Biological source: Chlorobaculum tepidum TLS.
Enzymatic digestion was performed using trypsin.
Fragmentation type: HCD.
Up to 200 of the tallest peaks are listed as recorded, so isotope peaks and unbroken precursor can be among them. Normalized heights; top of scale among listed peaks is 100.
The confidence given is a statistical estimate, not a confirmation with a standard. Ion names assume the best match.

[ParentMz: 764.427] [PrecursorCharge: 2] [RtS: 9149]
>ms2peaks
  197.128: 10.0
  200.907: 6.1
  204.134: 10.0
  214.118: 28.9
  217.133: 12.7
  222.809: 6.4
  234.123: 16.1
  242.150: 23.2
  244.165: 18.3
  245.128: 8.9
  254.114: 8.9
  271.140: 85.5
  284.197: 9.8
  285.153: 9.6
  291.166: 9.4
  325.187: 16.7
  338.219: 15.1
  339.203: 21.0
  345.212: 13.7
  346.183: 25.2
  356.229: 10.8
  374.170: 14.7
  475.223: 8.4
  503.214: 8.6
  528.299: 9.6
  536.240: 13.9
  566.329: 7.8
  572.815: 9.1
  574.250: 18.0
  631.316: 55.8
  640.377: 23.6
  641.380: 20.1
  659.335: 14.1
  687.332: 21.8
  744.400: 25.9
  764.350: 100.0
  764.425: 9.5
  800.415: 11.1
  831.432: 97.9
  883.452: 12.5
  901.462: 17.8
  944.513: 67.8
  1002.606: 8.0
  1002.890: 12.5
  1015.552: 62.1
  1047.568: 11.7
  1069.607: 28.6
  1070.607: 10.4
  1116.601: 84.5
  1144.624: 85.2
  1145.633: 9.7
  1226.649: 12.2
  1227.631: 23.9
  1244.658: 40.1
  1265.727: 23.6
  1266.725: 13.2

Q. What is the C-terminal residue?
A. R, arginine.

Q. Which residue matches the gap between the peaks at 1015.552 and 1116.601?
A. Between the peaks lies a gap of 101.049, matching threonine (T), for which the residue mass is 101.048.

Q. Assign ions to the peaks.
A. 346.183: y3, 475.223: y4, 631.316: y6, 744.400: y7, 831.432: y8, 944.513: y9, 1015.552: y10, 1116.601: y11, 1244.658: y12, 284.197: b3, 1226.649: y12-H2O, 1227.631: y12-NH3, 566.329: b6-H2O, 764.425: prec++, 242.150: internal-IQ

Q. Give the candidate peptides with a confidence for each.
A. GLIQTAISLGVEGNR
Reliability: confident, 99%
Other possibilities: none
Likely co-fragmented peptide: VNGLPFEEALLTPK (2+, m/z 764.42): 214.118: b2, 244.165: y2, 271.140: b3, 345.212: y3, 1047.568: y9, 1144.624: y10